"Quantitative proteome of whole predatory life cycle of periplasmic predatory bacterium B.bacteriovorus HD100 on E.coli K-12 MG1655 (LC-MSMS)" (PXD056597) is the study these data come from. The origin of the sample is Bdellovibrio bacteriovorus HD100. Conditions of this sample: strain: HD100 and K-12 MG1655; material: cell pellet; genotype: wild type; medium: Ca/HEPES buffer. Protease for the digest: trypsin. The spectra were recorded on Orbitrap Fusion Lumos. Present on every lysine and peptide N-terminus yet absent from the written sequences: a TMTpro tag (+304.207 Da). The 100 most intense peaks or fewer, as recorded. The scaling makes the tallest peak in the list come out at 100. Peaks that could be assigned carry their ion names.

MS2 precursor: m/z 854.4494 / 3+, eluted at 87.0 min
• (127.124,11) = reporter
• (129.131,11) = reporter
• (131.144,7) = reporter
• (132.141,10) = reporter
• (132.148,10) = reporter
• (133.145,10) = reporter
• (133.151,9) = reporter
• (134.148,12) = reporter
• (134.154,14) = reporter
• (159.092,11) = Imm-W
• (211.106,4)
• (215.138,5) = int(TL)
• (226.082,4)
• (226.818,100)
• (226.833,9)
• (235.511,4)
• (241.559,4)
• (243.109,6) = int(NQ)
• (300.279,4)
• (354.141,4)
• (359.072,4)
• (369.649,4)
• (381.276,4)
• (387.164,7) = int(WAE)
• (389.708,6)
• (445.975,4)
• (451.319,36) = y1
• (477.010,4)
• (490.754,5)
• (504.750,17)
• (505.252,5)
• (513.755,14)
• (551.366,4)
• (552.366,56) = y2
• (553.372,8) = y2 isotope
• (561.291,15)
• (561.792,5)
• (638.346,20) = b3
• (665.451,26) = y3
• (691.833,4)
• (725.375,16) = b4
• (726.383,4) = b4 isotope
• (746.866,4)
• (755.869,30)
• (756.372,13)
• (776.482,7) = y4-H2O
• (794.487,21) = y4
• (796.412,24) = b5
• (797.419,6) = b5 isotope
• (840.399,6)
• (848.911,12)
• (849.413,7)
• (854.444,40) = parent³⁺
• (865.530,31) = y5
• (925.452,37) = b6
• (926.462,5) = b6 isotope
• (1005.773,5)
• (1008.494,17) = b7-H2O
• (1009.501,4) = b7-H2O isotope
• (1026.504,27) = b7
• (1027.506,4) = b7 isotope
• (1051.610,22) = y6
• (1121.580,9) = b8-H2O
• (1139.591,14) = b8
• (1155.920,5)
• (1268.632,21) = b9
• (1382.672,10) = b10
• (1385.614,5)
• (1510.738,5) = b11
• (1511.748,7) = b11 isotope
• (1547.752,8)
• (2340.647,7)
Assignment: EGFSAETLENQWAELTK, 0.99
Calculated monoisotopic mass: 2560.3306 Da
Bond coverage: 14 of 16
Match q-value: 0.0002
Species: Bdellovibrio bacteriovorus
Precursor neutral mass: 2560.326 Da
Order not fixed by the main ion series: E1-F3